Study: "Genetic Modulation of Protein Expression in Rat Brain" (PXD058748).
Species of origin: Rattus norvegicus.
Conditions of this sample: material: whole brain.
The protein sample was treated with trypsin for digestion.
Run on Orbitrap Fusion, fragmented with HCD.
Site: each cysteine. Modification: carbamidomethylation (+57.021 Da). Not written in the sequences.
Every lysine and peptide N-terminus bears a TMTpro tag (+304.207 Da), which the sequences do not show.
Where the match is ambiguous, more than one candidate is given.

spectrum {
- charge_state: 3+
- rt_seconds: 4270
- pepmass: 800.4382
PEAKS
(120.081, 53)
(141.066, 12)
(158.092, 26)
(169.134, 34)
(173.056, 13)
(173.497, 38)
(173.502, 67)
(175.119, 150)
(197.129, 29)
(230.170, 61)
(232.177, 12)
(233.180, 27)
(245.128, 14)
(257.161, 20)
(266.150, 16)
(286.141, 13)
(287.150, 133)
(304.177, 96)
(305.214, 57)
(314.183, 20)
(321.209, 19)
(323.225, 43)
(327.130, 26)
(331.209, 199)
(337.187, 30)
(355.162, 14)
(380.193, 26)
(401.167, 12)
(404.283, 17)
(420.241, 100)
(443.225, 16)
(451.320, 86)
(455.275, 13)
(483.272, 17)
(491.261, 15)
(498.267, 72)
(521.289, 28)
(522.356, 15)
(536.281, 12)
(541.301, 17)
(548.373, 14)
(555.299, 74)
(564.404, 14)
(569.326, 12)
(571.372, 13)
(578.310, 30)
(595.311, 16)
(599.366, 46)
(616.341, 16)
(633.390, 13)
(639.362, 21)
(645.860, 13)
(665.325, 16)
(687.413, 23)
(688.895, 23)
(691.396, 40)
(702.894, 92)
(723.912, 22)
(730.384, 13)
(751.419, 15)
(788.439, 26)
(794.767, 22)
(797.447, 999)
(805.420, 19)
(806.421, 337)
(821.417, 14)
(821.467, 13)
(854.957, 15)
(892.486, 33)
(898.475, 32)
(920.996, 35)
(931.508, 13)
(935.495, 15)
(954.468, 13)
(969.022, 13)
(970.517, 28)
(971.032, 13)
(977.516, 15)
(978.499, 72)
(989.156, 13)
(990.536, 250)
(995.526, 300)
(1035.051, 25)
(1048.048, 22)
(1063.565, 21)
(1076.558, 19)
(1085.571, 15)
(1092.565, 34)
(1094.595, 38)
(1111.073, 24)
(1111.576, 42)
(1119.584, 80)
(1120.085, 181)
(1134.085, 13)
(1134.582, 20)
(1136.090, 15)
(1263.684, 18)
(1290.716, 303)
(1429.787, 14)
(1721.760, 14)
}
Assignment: DTGLDFRPVVPPANGVEGVR
Assignment confidence: high, 99%
Modified residues: only the fixed ones
Formula: C100[13C]7H172N28[15N]2O32
Mass error: -0.1 ppm
Explained intensity: 72%
Cleavages seen: 16 of 19
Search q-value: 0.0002
Order not shown by the fragments: P8-V9, P12-A13, V16-E17
Annotation: 120.08 = Imm-F | 158.09 = y_1-NH3 | 169.13 = internal PV-CO | 175.12 = y_1 | 197.13 = internal PV | 257.16 = y_2-NH3 | 266.15 = internal PPA | 286.14 = internal GLD | 304.18 = internal FR | 305.21 = whole tag | 314.18 = y_3-NH3 | 331.21 = y_3 | 380.19 = internal PPAN | 420.24 = b_1 | 443.23 = y_4-NH3 | 498.27 = y_10^2 | 521.29 = b_2 | 536.28 = internal PPANGV | 555.30 = b_7^2 | 578.31 = b_3 | 595.31 = b_8-NH3^2 | 616.34 = y_6 | 645.86 = y_13^2 | 691.40 = b_4 | 702.89 = b_10^2 | 723.91 = y_14^2 | 730.38 = y_7 | 751.42 = b_11^2 | 788.44 = y_15-H2O^2 | 794.77 = parent-NH3^3 | 797.45 = y_15^2 | 806.42 = b_5 | 854.96 = y_16^2 | 892.49 = b_14^2 | 898.48 = y_9 | 921.00 = b_15^2 | 977.52 = y_10-H2O | 978.50 = y_10-NH3 | 990.54 = y_19^2 | 995.53 = y_10 | 1035.05 = b_17^2 | 1063.57 = b_18^2 | 1092.57 = b_7-NH3 | 1094.60 = y_11 | 1290.72 = y_13 | 1429.79 = y_14-NH3